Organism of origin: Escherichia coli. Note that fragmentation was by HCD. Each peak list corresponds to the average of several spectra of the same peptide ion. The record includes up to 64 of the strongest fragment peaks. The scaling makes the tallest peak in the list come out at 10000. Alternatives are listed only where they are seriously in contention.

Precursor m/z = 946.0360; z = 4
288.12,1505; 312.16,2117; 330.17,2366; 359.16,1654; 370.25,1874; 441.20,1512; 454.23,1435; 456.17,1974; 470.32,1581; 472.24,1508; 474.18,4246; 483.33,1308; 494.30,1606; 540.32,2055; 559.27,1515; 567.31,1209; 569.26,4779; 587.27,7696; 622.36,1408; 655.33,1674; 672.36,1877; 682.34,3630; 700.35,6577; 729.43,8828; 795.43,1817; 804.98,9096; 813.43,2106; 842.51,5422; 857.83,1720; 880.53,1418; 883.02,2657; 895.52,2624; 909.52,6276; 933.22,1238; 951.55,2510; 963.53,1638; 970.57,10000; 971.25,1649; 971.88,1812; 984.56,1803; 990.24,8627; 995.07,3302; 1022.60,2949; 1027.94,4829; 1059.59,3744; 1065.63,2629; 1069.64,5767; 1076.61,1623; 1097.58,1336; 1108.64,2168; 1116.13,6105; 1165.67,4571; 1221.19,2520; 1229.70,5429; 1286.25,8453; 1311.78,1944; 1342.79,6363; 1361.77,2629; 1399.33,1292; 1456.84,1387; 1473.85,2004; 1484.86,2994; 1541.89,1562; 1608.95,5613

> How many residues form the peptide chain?
Residues: 36.

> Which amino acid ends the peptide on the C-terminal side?
Arginine, symbol R.

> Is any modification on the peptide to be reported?
Modifications to report: none.

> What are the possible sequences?
#1 IDTEGALLGNIILQVLESHGVPTVNKVQLGTTPVVR, 99%

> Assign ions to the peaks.
470.32 is y4; 729.43 is y7; 842.51 is y8; 970.57 is y9; 1069.64 is y10; 1311.78 is y12; 1608.95 is y15; 804.98 is y15 2+; 883.02 is y17 2+; 951.55 is y18 2+; 995.07 is y19 2+; 1059.59 is y20 2+; 1116.13 is y21 2+; 1165.67 is y22 2+; 1229.70 is y23 2+; 1286.25 is y24 2+; 857.83 is y24 3+; 1342.79 is y25 2+; 895.52 is y25 3+; 1399.33 is y26 2+; 933.22 is y26 3+; 1484.86 is y28 2+; 990.24 is y28 3+; 1027.94 is y29 3+; 1065.63 is y30 3+; 330.17 is b3; 587.27 is b6; 700.35 is b7; 813.43 is b8; 1097.58 is b11; 1221.19 is y23-NH3 2+; 312.16 is b3-H2O; 441.20 is b4-H2O; 569.26 is b6-H2O; 682.34 is b7-H2O; 795.43 is b8-H2O; 559.27 is a6; 672.36 is a7; 288.12 is int(TEG); 359.16 is int(TEGA); 540.32 is int(PTVNK)

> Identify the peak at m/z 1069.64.
The peak at m/z 1069.64 is y10: the last 10 residues (VQLGTTPVVR), charge 1+.

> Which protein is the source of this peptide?
Glycine betaine-binding protein YehZ (yehZ, P33362), residues 33 to 68.

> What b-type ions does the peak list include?
b3, b6, b7, b8 and b11.

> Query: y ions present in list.
y4, y7, y8, y9, y10, y12, y15, y17, y18, y19, y20, y21, y22, y23, y24, y25, y26, y28, y29 and y30.